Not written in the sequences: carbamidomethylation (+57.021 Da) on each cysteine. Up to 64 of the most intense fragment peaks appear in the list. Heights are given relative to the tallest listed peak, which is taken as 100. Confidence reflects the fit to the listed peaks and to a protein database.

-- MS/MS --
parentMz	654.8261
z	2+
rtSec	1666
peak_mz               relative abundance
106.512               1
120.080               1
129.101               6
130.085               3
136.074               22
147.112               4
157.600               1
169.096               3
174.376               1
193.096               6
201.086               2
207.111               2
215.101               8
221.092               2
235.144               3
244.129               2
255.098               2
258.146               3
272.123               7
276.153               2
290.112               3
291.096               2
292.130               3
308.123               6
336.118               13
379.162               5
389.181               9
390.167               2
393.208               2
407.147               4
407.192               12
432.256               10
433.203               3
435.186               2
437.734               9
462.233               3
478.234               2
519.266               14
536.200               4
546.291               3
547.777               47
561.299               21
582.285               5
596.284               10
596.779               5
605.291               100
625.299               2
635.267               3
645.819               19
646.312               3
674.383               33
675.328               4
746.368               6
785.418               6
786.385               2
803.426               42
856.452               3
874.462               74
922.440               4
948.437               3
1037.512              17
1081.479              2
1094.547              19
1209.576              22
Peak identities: {"147.112": "y1", "276.153": "y2", "432.256": "y3", "561.299": "y4", "674.383": "y5", "803.426": "y6", "874.462": "y7", "437.734": "y7^2", "519.266": "y8^2", "1094.547": "y9", "547.777": "y9^2", "1209.576": "y10", "605.291": "y10^2", "215.101": "b2", "272.123": "b3", "435.186": "b4", "635.267": "b6", "129.101": "y1-18", "130.085": "y1-17", "258.146": "y2-18", "785.418": "y6-18", "393.208": "y6-18^2", "856.452": "y7-18", "596.284": "y10-18^2", "596.779": "y10-17^2", "255.098": "b3-17", "244.129": "a3", "407.192": "a4", "645.819": "precursor-18^2", "646.312": "precursor-17^2", "193.096": "int GY-28", "201.086": "int AE", "221.092": "int GY", "292.130": "int GYA", "336.118": "int N[+0.9840]GY", "136.074": "imm(Y)"}
First choice: VN[+0.9840]GYAEIEREK
Assignment confidence: 99%
Also possible: none close
PTMs: deamidation on N2
Elemental formula: C56H89N15O21
Explained intensity: 84%
Source protein: ATP synthase subunit b, chloroplastic (atpF, P08214)
Protein positions: 86-96
Neutral mass: 1307.638 Da
Order not shown by the fragments: none

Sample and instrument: The sample was taken from Lathyrus oleraceus. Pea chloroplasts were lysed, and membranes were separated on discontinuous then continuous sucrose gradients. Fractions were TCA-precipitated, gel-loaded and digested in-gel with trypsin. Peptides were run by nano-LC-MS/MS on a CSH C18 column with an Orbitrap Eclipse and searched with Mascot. The sample: material: chloroplast membrane fraction; extract: sucrose gradient membrane fraction, in-gel tryptic digest. The enzyme used for digestion was trypsin. Source instrument: Orbitrap Eclipse.